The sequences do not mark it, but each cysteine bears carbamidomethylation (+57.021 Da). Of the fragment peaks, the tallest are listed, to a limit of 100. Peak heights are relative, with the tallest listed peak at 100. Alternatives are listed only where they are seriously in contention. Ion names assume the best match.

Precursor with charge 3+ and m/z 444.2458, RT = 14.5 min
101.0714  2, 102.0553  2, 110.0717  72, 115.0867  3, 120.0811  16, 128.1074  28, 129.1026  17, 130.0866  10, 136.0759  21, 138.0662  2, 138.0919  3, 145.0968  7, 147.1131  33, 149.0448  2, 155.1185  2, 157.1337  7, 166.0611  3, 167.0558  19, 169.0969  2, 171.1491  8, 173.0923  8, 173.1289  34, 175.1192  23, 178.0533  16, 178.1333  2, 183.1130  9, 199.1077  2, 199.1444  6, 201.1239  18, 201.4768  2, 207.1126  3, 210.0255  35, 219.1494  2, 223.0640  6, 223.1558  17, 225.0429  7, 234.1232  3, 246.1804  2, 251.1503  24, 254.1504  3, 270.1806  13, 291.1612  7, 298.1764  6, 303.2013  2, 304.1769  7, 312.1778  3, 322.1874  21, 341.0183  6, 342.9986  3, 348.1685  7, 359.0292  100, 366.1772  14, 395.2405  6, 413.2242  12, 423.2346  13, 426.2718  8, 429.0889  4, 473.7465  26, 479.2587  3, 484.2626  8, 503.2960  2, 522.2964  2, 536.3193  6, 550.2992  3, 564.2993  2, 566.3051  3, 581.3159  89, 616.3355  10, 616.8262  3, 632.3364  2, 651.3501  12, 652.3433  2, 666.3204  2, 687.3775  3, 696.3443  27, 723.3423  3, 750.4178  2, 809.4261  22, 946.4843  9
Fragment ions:
175.1192  y1
312.1778  y2
413.2242  y3
484.2626  y4
581.3159  y5
291.1612  y5^2
696.3443  y6
809.4261  y7
946.4843  y8
473.7465  y8^2
616.3355  y11^2
201.1239  b2
750.4178  b7
234.1232  y4-NH3^2
183.1130  b2-H2O
254.1504  b3-H2O
173.1289  a2
145.0968  internal TA-CO
169.0969  internal PA
173.0923  internal TA
223.1558  internal IH-CO
251.1503  internal IH
322.1874  internal AIH
366.1772  internal HID
423.2346  internal TAIH
479.2587  internal IHID
110.0717  immonium H
Peptide: VTAIHIDPATHR, probability 99%
Modifications: none | Monoisotopic mass: 1329.7153 Da | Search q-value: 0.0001 | From protein: Fatty acid synthase (FASN, P49327) | Taxon: Homo sapiens | Precursor neutral mass: 1329.716 Da | Residues whose order the peaks leave open: A3-I4

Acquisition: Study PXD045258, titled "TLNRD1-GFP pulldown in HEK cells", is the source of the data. The material is from Homo sapiens. Sample conditions: strain: HEK293T; material: cell lysate; genotype: transient expression of GFP-TLNRD1; treatment: GFP-TLNRD1 bait; medium: DMEM with 10% fetal bovine serum; extract: GFP-Trap pulldown. Peptides were generated by digestion with trypsin. Fragmentation by HCD; spectra measured on Orbitrap Fusion Lumos.